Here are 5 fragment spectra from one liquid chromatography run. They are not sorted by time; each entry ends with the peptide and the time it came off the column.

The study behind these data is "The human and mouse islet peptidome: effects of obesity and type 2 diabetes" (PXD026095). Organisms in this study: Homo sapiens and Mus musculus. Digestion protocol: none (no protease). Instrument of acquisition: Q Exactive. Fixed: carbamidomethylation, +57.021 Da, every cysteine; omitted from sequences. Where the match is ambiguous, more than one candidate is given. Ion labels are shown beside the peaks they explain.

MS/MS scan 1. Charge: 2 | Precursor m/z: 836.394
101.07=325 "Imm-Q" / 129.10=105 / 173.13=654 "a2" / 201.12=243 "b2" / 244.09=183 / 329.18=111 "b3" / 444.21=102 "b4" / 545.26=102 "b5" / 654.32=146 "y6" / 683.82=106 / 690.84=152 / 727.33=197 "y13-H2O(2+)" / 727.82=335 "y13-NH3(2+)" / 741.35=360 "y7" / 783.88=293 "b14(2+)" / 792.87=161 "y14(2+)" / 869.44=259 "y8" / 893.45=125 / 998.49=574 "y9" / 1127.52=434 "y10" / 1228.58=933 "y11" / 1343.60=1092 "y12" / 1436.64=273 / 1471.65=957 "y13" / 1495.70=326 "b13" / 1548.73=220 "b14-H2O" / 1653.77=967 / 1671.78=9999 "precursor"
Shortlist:
1. SLQDTEEKSRSFSAS - high
RT: 29.3 min

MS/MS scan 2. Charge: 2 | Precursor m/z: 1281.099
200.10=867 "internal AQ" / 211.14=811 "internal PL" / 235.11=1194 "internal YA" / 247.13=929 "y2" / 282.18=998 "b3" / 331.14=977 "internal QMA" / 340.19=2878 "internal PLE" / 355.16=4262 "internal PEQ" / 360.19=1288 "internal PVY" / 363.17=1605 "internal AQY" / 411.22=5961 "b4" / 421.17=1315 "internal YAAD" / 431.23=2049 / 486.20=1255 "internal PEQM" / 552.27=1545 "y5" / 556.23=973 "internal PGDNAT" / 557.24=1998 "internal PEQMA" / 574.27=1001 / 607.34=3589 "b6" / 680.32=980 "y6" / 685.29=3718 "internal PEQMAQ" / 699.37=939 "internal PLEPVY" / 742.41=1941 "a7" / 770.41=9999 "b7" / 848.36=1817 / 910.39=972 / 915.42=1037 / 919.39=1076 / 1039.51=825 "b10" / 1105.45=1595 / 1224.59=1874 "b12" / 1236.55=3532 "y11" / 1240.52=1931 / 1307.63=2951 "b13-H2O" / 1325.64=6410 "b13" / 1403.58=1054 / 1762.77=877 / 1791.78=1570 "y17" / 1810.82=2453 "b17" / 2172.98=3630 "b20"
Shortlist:
1. APLEPVYPGDNATPEQMAQYAADL - high
RT: 70.5 min

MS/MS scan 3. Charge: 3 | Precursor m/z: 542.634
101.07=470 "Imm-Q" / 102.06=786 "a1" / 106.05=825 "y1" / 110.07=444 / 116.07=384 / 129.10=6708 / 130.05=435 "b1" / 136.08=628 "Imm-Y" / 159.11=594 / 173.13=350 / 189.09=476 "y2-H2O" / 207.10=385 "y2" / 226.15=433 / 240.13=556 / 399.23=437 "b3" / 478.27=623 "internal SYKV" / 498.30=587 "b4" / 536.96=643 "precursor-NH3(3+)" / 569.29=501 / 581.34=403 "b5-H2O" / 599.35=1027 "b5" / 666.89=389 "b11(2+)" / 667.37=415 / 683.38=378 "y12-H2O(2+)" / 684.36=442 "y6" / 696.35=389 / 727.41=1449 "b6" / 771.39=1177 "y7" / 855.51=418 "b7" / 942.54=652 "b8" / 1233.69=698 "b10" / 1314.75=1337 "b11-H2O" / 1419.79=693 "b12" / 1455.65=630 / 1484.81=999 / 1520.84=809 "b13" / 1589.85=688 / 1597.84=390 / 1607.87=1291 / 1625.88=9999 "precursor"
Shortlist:
1. (ac)-SIRVTQKSYKVSTS - high
RT: 34.4 min

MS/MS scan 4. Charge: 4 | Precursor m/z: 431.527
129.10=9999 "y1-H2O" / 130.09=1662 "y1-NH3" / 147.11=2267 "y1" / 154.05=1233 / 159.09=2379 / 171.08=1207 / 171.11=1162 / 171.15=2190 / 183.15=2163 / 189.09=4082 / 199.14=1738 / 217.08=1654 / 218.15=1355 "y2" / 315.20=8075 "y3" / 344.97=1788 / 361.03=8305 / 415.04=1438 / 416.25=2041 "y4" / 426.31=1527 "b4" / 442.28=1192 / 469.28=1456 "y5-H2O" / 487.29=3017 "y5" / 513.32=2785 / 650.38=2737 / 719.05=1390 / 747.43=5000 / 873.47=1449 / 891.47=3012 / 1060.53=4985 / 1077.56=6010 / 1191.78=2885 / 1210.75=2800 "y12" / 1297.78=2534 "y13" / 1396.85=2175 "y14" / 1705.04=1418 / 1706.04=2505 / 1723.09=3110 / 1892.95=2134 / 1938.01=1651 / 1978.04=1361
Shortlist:
1. KVVVSPTKKVAVATPAK - high
RT: 35.1 min

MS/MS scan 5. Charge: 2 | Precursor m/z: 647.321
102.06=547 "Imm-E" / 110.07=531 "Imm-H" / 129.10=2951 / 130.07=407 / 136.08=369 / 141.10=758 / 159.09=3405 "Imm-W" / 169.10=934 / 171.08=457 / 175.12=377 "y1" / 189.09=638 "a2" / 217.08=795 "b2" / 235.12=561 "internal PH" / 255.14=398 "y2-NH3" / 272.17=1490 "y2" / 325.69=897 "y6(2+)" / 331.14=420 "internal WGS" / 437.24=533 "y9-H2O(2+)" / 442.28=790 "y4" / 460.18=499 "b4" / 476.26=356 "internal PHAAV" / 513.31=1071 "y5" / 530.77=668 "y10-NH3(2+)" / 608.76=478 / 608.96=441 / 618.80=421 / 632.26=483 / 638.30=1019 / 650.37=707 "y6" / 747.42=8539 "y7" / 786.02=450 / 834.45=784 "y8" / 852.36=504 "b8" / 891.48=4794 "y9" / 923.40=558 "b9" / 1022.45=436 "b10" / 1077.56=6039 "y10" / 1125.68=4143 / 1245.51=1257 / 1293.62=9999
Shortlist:
1. SEWGSPHAAVPR - high
RT: 31.0 min